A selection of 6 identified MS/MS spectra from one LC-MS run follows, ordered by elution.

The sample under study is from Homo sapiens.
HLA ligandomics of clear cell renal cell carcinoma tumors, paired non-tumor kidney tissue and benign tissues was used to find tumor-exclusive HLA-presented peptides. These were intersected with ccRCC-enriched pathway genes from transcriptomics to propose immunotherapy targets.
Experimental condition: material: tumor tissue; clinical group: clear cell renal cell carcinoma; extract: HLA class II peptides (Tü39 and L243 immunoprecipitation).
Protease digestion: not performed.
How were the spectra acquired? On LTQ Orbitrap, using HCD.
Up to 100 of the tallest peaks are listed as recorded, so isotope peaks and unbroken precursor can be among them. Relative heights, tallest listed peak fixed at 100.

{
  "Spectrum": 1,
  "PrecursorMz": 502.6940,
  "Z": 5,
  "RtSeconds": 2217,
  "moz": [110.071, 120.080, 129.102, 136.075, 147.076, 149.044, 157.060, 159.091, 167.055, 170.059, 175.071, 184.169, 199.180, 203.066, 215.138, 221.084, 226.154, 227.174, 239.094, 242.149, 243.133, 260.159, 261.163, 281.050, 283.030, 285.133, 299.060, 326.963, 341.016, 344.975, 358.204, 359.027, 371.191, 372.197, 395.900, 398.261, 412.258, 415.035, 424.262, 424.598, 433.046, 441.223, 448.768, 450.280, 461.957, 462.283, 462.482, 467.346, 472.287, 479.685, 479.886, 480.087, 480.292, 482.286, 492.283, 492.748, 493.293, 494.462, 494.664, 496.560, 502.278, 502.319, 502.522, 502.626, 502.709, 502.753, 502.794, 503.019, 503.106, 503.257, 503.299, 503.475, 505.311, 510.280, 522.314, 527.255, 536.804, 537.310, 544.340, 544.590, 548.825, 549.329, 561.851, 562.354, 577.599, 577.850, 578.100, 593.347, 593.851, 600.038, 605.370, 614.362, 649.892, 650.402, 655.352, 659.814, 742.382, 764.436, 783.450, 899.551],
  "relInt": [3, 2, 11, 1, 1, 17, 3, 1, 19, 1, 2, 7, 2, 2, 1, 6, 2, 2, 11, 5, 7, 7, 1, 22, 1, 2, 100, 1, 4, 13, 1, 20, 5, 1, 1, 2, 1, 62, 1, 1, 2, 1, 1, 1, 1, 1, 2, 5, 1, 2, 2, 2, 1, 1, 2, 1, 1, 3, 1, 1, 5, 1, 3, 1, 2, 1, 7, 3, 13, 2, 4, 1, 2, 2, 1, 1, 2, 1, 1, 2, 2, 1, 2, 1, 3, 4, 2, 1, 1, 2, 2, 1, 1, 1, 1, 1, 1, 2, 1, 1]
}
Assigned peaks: y5 = 527.255, y6 +K = 655.352, y7 +K = 783.450, y8^2 +I = 448.768, y9^2 +I = 505.311, y10^2 +I = 561.851, y16^2 = 899.551, y16^3 = 600.038, y20^5 = 462.283, b2 +SD = 203.066, a2 = 175.071, immonium H = 110.071, immonium F = 120.080, y20^5 iso1 = 462.482, y10^2 iso1 = 562.354
Peptide candidates:
1. SDPKFHPLHSKIIIIKKGHAKD, probability 0.90
Calculated monoisotopic mass: 2508.4329 Da | Mass error: +0.3 ppm | Observed mass: 2508.434 Da

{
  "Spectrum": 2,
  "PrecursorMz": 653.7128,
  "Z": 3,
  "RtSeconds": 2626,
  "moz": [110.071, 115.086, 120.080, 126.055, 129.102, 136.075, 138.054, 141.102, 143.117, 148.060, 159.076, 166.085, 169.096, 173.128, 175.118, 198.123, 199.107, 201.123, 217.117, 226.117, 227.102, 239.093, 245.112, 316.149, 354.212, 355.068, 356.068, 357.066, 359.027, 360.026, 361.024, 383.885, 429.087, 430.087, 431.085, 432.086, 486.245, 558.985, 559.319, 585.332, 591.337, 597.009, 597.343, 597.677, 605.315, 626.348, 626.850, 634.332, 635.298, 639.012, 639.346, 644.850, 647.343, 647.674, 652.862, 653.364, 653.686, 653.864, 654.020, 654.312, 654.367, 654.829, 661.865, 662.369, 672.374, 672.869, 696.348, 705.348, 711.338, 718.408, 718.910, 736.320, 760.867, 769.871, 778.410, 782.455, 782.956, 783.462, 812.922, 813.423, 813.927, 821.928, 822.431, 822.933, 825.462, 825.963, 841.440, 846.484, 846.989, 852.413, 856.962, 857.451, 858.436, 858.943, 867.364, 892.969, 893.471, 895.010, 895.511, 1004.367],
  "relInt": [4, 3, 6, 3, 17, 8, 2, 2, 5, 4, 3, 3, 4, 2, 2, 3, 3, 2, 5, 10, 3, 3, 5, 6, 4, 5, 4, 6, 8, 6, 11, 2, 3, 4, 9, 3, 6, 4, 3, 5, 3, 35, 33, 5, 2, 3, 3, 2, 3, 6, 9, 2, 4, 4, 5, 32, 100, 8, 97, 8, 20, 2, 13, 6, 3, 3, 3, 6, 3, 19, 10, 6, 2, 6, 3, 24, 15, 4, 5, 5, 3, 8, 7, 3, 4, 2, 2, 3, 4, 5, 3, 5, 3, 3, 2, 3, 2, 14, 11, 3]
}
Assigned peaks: y1 +R = 175.118, y12^2 = 626.348, y13^2 +A = 661.865, y14^2 +I = 718.408, y15^2 +K = 782.455, y16^2 +Q = 846.484, y17^2 +P = 895.010, y17^3 = 597.009, a2 = 143.117, y17^3 iso1 = 597.343, y17^3 iso2 = 597.677, y12^2 iso1 = 626.850, y13^2 iso1 = 662.369, y14^2 iso1 = 718.910, y15^2 iso1 = 782.956, y15^2 iso2 = 783.462, y16^2 iso1 = 846.989, y17^2 iso1 = 895.511
Peptide candidates:
1. GIPQKIAVQPGTVGPQGRR, probability 0.90
Calculated monoisotopic mass: 1958.1174 Da | Mass error: -0.4 ppm | Observed mass: 1958.117 Da

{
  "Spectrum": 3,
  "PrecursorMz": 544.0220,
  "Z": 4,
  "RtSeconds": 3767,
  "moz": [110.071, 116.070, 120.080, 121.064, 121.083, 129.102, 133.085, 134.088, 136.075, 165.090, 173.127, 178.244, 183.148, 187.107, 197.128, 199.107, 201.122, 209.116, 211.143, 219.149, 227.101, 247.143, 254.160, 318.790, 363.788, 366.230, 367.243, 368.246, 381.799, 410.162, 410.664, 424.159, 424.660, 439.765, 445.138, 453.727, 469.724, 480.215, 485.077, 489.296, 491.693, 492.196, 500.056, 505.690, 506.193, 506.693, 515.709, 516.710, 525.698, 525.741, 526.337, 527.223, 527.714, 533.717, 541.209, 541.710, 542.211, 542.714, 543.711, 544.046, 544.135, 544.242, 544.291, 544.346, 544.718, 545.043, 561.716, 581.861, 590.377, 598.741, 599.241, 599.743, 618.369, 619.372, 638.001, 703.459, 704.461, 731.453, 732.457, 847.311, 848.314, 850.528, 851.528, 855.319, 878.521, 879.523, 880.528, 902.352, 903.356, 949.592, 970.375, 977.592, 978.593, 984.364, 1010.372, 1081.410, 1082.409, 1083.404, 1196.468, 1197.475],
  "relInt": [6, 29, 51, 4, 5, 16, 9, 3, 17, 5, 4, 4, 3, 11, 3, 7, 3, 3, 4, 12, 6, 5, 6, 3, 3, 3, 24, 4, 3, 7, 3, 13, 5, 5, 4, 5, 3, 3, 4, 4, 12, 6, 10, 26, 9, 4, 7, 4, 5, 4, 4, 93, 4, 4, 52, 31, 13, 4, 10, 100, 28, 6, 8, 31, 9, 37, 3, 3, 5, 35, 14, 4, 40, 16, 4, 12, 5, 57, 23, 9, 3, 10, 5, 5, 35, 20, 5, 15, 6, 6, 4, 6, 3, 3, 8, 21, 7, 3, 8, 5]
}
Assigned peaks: y1 +P = 116.070, y2 +A = 187.107, y9 = 970.375, y11 +PE = 1196.468, y11^2 = 598.741, b2 +RP = 254.160, b3 +I = 367.243, b6 +PPG = 618.369, b7 +L = 731.453, b7^2 = 366.230, b8 +F = 878.521, b8^2 = 439.765, b9 +V = 977.592, b9^2 = 489.296, y10-H2O = 1081.410, y10-H2O^2 = 541.209, a6 = 590.377, a7 = 703.459, a8 = 850.528, a9 = 949.592, PI-CO internal = 183.148, VP internal = 197.128, PE-CO internal = 199.107, PI internal = 211.143, FV-CO internal = 219.149, PE internal = 227.101, FV internal = 247.143, PECD internal = 445.138, immonium H = 110.071, immonium F = 120.080, immonium Y = 136.075, immonium F iso1 = 121.083, b3 iso1 = 368.246, y10-H2O^2 iso1 = 541.710, y10-H2O^2 iso2 = 542.211, y10-H2O^2 iso3 = 542.714, y11^2 iso1 = 599.241, y11^2 iso2 = 599.743, b6 iso1 = 619.372, a7 iso1 = 704.461, b7 iso1 = 732.457, a8 iso1 = 851.528, b8 iso1 = 879.523, b8 iso2 = 880.528, b9 iso1 = 978.593, y10-H2O iso1 = 1082.409, y10-H2O iso2 = 1083.404, y11 iso1 = 1197.475
Peptide candidates:
1. RPIPPGLFVPECDAHGHYAP, probability 0.99
Calculated monoisotopic mass: 2172.0575 Da | Mass error: +0.7 ppm | Observed mass: 2172.059 Da

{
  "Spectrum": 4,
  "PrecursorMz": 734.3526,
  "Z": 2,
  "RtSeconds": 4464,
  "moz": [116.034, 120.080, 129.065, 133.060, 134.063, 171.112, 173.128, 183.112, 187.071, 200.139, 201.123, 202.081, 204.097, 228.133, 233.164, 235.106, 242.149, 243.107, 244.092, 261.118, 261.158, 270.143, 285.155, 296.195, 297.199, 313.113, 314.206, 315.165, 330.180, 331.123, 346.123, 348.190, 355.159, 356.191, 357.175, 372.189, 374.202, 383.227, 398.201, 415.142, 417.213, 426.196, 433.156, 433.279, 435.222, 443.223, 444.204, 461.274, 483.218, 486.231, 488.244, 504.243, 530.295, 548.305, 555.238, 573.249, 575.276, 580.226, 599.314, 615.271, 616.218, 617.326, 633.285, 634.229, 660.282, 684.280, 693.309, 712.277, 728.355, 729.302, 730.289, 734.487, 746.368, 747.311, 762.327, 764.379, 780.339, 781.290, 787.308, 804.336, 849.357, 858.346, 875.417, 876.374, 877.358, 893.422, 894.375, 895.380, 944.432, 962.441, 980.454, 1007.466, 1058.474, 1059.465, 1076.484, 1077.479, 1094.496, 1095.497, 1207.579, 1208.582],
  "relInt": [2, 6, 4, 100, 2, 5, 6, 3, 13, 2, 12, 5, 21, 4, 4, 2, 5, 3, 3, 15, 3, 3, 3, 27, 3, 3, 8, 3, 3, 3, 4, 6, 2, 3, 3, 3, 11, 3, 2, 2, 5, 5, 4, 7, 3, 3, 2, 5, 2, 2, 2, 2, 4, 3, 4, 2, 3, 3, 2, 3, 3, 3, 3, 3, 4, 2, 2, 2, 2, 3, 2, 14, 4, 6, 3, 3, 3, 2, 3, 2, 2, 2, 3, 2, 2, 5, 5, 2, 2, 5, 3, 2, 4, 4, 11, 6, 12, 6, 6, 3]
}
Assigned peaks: y1 +N = 133.060, y2 +A = 204.097, y3 +G = 261.118, y4 +L = 374.202, y5 +N = 488.244, y6 +S = 575.276, b2 +LS = 201.123, b3 +L = 314.206, b4 +F = 461.274, b5 +S = 548.305, b7 +SE = 764.379, b8 +E = 893.422, b9 +S = 980.454, b10 +N = 1094.496, b11 +L = 1207.579, y1-NH3 = 116.034, y2-NH3 = 187.071, y3-H2O = 243.107, y3-NH3 = 244.092, y4-H2O = 356.191, y4-NH3 = 357.175, b2-H2O = 183.112, b3-H2O = 296.195, b5-H2O = 530.295, b6-H2O = 617.326, b7-H2O = 746.368, b8-H2O = 875.417, b9-H2O = 962.441, b10-H2O = 1076.484, a2 = 173.128, a4 = 433.279, GA internal = 129.065, LG internal = 171.112, NL-CO internal = 200.139, SN internal = 202.081, NL internal = 228.133, LF-CO internal = 233.164, FS internal = 235.106, LGA internal = 242.149, LF internal = 261.158, NLG internal = 285.155, ESN-H2O internal = 313.113, SNL internal = 315.165, SLF-H2O internal = 330.180, ESN internal = 331.123, SEE internal = 346.123, SLF internal = 348.190, SNLG internal = 372.189, SSEE internal = 433.156, SLFS internal = 435.222, ESNL internal = 444.204, immonium F = 120.080, y1 iso1 = 134.063, b3-H2O iso1 = 297.199, b10-H2O iso1 = 1077.479, b10 iso1 = 1095.497, b11 iso1 = 1208.582
Peptide candidates:
1. LSLFSSEESNLGAN, probability 0.99
Calculated monoisotopic mass: 1466.6889 Da | Mass error: +1.2 ppm | Observed mass: 1466.691 Da

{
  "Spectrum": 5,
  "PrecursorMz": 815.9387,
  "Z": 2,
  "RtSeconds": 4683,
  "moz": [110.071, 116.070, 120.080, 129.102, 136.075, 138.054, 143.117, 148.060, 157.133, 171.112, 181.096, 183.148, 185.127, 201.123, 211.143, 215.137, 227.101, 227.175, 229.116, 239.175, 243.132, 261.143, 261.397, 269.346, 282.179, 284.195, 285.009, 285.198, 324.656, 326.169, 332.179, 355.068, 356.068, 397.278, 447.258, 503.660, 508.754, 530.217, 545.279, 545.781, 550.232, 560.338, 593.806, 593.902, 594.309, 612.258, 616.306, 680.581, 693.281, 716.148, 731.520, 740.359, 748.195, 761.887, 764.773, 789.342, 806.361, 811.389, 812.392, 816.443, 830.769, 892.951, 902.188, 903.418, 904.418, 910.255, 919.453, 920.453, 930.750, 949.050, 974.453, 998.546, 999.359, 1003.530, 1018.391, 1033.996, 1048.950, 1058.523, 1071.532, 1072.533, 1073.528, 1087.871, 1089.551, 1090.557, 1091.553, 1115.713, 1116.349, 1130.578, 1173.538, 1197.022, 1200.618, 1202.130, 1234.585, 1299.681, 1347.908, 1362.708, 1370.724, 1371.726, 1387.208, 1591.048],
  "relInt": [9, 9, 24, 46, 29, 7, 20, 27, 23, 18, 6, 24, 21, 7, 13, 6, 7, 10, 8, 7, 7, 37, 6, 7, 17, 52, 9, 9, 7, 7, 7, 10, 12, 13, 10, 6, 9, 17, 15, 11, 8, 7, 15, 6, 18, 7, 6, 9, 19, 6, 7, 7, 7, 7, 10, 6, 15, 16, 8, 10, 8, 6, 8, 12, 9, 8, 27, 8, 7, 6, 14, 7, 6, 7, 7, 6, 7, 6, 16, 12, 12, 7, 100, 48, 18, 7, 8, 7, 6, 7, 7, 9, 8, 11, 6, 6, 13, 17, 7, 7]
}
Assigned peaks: y1 +E = 148.060, y2 +L = 261.143, y3 +A = 332.179, y10 = 1071.532, y11 +Y = 1234.585, b2 +GI = 171.112, b3 +L = 284.195, b4 +L = 397.278, b5 +Y = 560.338, b10 = 1089.551, b10^2 = 545.279, b11^2 +P = 593.806, b12 +L = 1299.681, b13 +A = 1370.724, y2-H2O = 243.132, a2 = 143.117, PLA internal = 282.179, DPL internal = 326.169, immonium Y = 136.075, b3 iso1 = 285.198, b10^2 iso1 = 545.781, b11^2 iso1 = 594.309, y10 iso1 = 1072.533, y10 iso2 = 1073.528, b10 iso1 = 1090.557, b10 iso2 = 1091.553, b13 iso1 = 1371.726
Peptide candidates:
1. GILLYKGDNDPLALE, probability 0.99
Calculated monoisotopic mass: 1629.8614 Da | Mass error: +0.9 ppm | Observed mass: 1629.863 Da

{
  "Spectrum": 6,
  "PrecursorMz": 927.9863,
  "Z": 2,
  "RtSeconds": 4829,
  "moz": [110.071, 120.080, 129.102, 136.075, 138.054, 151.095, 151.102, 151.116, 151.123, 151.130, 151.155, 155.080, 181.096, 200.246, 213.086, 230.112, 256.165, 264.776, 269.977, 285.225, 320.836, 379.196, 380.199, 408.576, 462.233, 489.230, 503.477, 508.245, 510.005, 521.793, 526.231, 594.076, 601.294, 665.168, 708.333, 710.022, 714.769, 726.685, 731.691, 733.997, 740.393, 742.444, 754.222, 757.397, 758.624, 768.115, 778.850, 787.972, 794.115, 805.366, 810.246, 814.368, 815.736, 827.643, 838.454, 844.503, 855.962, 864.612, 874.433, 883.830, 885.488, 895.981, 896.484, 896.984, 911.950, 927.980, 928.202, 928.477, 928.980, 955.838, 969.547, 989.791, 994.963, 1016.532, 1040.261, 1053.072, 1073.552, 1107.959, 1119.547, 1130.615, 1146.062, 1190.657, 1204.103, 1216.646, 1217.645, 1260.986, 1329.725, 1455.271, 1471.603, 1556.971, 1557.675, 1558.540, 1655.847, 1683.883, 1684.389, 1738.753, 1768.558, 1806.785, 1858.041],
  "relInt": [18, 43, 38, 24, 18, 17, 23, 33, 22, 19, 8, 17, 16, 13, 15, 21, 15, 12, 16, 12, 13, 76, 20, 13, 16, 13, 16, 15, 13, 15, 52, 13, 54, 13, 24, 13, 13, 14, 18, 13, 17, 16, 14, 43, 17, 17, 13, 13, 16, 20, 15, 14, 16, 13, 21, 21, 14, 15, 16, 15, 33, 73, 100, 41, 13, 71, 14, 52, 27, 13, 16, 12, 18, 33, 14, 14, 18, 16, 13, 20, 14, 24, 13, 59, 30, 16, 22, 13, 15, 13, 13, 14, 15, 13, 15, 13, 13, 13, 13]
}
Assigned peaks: y6 = 601.294, y7 +R = 757.397, y8 +K = 885.488, y9 +M = 1016.532, y11 +SL = 1216.646, y12 +I = 1329.725, b4 = 379.196, b5 +M[Oxidation] = 526.231, b5-CH4SO = 462.233, b7-H2O = 708.333, a2 = 181.096, prec-CH4SO^2 = 895.981, prec^2 = 927.980, immonium F = 120.080, b4 iso1 = 380.199, prec-CH4SO^2 iso1 = 896.484, prec-CH4SO^2 iso2 = 896.984, prec^2 iso1 = 928.477, prec^2 iso2 = 928.980, y11 iso1 = 1217.645
Peptide candidates:
1. [Gln->pyro-Glu]-QPLGM[Oxidation]ISLMKRPPGFSP, probability 0.90
Calculated monoisotopic mass: 1853.9532 Da | Mass error: +2.6 ppm | Observed mass: 1853.958 Da